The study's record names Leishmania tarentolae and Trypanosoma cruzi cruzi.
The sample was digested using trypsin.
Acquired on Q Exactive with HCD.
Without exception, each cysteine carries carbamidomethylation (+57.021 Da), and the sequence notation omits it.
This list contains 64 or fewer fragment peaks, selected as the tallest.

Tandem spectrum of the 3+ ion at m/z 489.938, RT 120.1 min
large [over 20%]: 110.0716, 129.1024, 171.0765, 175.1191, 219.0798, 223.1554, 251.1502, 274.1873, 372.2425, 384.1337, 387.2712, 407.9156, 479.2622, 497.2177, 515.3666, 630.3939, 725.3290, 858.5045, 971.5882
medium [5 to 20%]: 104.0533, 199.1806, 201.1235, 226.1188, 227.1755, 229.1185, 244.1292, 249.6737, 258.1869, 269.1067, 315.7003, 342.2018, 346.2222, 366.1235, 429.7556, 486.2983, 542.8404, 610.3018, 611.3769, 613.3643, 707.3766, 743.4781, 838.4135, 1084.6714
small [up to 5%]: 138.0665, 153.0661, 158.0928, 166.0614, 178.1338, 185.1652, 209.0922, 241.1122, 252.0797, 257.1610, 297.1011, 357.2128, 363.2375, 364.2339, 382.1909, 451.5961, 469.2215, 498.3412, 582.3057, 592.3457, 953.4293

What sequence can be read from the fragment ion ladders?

From precursor m/z 489.938 and charge 3+, the neutral mass comes to 1466.792 Da.

y fragments, read from the C-terminus, starting with one water and one proton (19.018):
y1 175.1191: +156.1013 = R
y2 274.1873: +99.0682 = V
y3 387.2712: +113.0839 = L/I
y4 515.3666: +128.0954 = K
y5 630.3939: +115.0273 = D
y6 743.4781: +113.0842 = L/I
y7 858.5045: +115.0264 = D
y8 971.5882: +113.0837 = L/I
y9 1084.6714: +113.0832 = L/I
Spacing between the final y ion and MH+: 383.13 = residues left unassigned

b ladder from the N-terminus, baseline proton = 1.007:
b? 384.1337: +383.1264 = residues left unassigned
b? 497.2177: +113.0840 = L/I
b? 610.3018: +113.0841 = L/I
b? 725.3290: +115.0272 = D
b? 838.4135: +113.0845 = L/I

Combined: <383.1264>LLDLDKLVR. These steps give only the mass of each gap. L stands for leucine or isoleucine, which have the same mass.

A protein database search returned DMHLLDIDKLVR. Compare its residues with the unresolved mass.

DMH accounts for the 383.1264 gap (calc. 383.126).
Its calculated mass is 1466.792 Da, and the precursor gives 1466.792.

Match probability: 85%
Competing matches: DMHILDIDKLVR 10%
Peak labels for the first candidate:
- 104.0533: M immonium
- 110.0716: H immonium
- 158.0928: y1-NH3
- 175.1191: y1
- 199.1806: internal-LL-CO
- 201.1235: internal-LD-CO
- 219.0798: a2
- 223.1554: internal-HL-CO
- 227.1755: internal-LL
- 229.1185: internal-LD
- 241.1122: internal-MH-CO
- 244.1292: internal-DK
- 249.6737: y4-NH3²⁺
- 251.1502: internal-HL
- 257.1610: y2-NH3
- 258.1869: y4²⁺
- 269.1067: internal-MH
- 274.1873: y2
- 315.7003: y5²⁺
- 342.2018: internal-LLD
- 357.2128: internal-IDK
- 363.2375: y6-H2O²⁺
- 364.2339: internal-HLL
- 366.1235: b3-H2O
- 372.2425: y6²⁺
- 382.1909: internal-MHL
- 384.1337: b3
- 387.2712: y3
- 407.9156: y10³⁺
- 429.7556: y7²⁺
- 451.5961: y11³⁺
- 469.2215: a4
- 479.2622: internal-HLLD
- 486.2983: y8²⁺
- 497.2177: b4
- 498.3412: y4-NH3
- 515.3666: y4
- 542.8404: y9²⁺
- 582.3057: a5
- 610.3018: b5
- 613.3643: y5-NH3
- 630.3939: y5
- 725.3290: b6
- 743.4781: y6
- 838.4135: b7
- 858.5045: y7
- 971.5882: y8
- 1084.6714: y9